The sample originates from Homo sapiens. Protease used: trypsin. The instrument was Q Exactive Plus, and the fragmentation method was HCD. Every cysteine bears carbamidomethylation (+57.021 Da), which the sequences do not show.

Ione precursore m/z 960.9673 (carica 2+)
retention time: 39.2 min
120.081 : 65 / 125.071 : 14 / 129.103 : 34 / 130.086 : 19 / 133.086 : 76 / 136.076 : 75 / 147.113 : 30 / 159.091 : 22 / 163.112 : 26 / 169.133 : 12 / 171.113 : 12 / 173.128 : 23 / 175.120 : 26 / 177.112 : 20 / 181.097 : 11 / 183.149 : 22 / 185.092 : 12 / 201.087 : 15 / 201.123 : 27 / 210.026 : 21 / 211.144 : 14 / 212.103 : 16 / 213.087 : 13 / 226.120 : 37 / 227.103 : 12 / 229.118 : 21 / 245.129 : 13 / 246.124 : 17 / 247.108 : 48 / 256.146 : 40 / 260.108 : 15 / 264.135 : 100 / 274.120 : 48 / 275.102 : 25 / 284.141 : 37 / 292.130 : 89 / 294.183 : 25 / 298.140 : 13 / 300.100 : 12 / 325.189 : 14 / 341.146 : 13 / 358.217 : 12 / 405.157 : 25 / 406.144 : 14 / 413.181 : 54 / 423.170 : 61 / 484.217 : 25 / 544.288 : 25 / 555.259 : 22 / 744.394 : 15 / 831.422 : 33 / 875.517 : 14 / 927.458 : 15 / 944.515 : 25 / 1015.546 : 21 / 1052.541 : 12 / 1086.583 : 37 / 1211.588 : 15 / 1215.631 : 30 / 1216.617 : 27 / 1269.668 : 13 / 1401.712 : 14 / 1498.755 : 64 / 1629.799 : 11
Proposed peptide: QYMPWEAALSSLSYFK (99%)
Modifications: none | Monoisotopic mass: 1919.9128 Da | Cleavages seen: 11 of 15 | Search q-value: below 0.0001 | Source protein: Aminopeptidase N (ANPEP, P15144) | Protein's organism: Homo sapiens
Fragment assignments:
120.081 : 65 (imm. F) / 125.071 : 14 (n/a) / 129.103 : 34 (y1-H2O) / 130.086 : 19 (y1-NH3) / 133.086 : 76 (n/a) / 136.076 : 75 (imm. Y) / 147.113 : 30 (y1) / 159.091 : 22 (imm. W) / 163.112 : 26 (n/a) / 169.133 : 12 (n/a) / 171.113 : 12 (n/a) / 173.128 : 23 (internal LS-CO) / 175.120 : 26 (n/a) / 177.112 : 20 (n/a) / 181.097 : 11 (n/a) / 183.149 : 22 (n/a) / 185.092 : 12 (n/a) / 201.087 : 15 (internal EA) / 201.123 : 27 (internal LS) / 210.026 : 21 (n/a) / 211.144 : 14 (n/a) / 212.103 : 16 (n/a) / 213.087 : 13 (n/a) / 226.120 : 37 (n/a) / 227.103 : 12 (n/a) / 229.118 : 21 (n/a) / 245.129 : 13 (n/a) / 246.124 : 17 (n/a) / 247.108 : 48 (n/a) / 256.146 : 40 (internal PW-CO) / 260.108 : 15 (n/a) / 264.135 : 100 (a2) / 274.120 : 48 (b2-H2O) / 275.102 : 25 (b2-NH3) / 284.141 : 37 (internal PW) / 292.130 : 89 (b2) / 294.183 : 25 (y2) / 298.140 : 13 (n/a) / 300.100 : 12 (n/a) / 325.189 : 14 (n/a) / 341.146 : 13 (n/a) / 358.217 : 12 (n/a) / 405.157 : 25 (b3-H2O) / 406.144 : 14 (b3-NH3) / 413.181 : 54 (internal PWE) / 423.170 : 61 (b3) / 484.217 : 25 (internal PWEA) / 544.288 : 25 (n/a) / 555.259 : 22 (internal PWEAA) / 744.394 : 15 (y6) / 831.422 : 33 (y7) / 875.517 : 14 (n/a) / 927.458 : 15 (n/a) / 944.515 : 25 (y8) / 1015.546 : 21 (y9) / 1052.541 : 12 (n/a) / 1086.583 : 37 (y10) / 1211.588 : 15 (n/a) / 1215.631 : 30 (y11) / 1216.617 : 27 (n/a) / 1269.668 : 13 (n/a) / 1401.712 : 14 (y12) / 1498.755 : 64 (y13) / 1629.799 : 11 (y14)